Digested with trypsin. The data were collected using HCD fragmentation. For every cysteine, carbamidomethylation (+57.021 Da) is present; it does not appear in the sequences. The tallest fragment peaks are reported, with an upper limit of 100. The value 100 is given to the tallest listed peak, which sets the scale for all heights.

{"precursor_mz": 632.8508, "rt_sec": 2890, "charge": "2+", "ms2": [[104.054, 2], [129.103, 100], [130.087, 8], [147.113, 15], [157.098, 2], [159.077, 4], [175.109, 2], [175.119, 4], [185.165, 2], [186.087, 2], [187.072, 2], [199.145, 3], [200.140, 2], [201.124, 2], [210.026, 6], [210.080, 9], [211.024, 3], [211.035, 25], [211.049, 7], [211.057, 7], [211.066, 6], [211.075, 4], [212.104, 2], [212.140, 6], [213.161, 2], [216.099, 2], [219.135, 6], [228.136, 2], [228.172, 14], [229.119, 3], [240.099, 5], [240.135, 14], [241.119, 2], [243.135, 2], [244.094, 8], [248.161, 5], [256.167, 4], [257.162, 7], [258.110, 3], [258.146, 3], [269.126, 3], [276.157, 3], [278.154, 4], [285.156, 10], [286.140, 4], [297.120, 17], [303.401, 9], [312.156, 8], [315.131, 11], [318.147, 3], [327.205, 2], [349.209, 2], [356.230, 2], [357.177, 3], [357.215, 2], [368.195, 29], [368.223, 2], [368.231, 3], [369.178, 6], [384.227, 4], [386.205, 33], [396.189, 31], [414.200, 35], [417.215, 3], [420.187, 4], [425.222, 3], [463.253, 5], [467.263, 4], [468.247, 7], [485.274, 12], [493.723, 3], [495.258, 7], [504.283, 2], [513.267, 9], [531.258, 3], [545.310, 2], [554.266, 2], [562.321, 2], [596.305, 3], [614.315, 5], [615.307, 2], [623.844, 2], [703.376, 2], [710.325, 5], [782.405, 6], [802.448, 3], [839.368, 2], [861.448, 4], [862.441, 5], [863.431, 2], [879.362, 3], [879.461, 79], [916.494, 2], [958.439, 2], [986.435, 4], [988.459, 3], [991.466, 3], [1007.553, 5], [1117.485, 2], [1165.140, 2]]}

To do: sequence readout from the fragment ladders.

The precursor appears at m/z 632.8508 with charge 2+; its neutral mass is 1263.687 Da.

y-ion ladder, read starting at the C-terminus, from H2O plus a proton (19.018):
y1 147.113: +128.095 = K
y2 248.161: +101.048 = T
y3 349.209: +101.048 = T
y4 463.253: +114.044 = N
y5 562.321: +99.068 = V
y7 782.405: +220.084 = a gap consistent with G + Y
y8 879.461: +97.056 = P
y9 1007.553: +128.092 = K
Taking the last y ion from MH+ leaves 257.14 = a gap consistent with E + K, or R + T

Beginning at a proton (1.007), read the b ions from the N-terminus:
b2 159.077: +158.070 = a gap consistent with A + S, or G + T
b3 258.146: +99.069 = V
b? 703.376: +445.230 = a stretch that the mass alone does not identify
b? 802.448: +99.072 = V
b? 916.494: +114.046 = N
(MH+ - H2O) less the final b ion: 330.19 = a stretch that the mass alone does not identify

These steps get as far as <158.070>VKP<220.084>VNTTK, leaving the gaps open.

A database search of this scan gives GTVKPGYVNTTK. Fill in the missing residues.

GT accounts for the 158.070 gap (calc. 158.069).
GY accounts for the 220.084 gap (calc. 220.085).
Calculated mass 1263.682 Da; observed 1263.687 Da.

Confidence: very high
Labelled peaks: [(129.103, "y1-H2O"), (879.461, "y8"), (147.113, "y1"), (240.135, "b3-H2O"), (130.087, "y1-NH3"), (782.405, "y7"), (1007.553, "y9"), (463.253, "y4"), (248.161, "y2"), (862.441, "y8-NH3"), (159.077, "b2"), (861.448, "y8-H2O"), (417.215, "int. PGYV"), (258.146, "b3"), (531.258, "int. PGYVN"), (802.448, "b8"), (368.231, "b4-H2O"), (318.147, "int. PGY"), (504.283, "y9^2"), (623.844, "precursor-H2O^2"), (562.321, "y5"), (349.209, "y3"), (916.494, "b9"), (703.376, "b7")]